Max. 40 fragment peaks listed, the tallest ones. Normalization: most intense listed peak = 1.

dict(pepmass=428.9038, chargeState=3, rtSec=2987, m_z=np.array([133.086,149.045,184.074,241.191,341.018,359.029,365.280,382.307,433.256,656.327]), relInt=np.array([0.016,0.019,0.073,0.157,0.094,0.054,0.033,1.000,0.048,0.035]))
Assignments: b3 (433.256); y5 (656.327)
Proposed sequence: RLYPVSARHW - tentative, 60%
Measured neutral mass: 1283.690 Da

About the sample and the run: The origin of the sample is Homo sapiens. Sample conditions: material: primary tumor tissue (colon); clinical group: colorectal adenocarcinoma; extract: HLA class I peptides (W6/32 immunoprecipitation). No protease digestion was performed before the peptides were measured. Mass spectrometer used: Orbitrap Ascend.